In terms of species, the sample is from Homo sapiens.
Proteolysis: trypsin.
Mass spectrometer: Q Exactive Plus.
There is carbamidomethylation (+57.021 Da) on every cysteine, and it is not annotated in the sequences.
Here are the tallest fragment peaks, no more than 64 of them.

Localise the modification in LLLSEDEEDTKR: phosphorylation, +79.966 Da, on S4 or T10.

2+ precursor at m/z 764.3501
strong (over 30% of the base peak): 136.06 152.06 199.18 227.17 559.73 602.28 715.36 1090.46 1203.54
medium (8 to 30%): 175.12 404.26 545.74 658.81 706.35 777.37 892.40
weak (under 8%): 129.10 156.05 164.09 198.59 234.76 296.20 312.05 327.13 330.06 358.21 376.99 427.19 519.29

The modification lies on S4, hence LLLS(+79.97)EDEEDTKR. y3 at 404.26, y6 at 777.37 and y7 at 892.40 can be explained by S4 but not by T10.

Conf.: 99%
Identified fragments:
y1	175.12
y3	404.26
y4	519.29
y6	777.37
y7	892.40
b2	227.17
y9-H3PO4	1090.46
y9-H3PO4^2	545.74
y10-H3PO4	1203.54
y10-H3PO4^2	602.28
y11-H3PO4^2	658.81
a2	199.18
precursor-H3PO4^2	715.36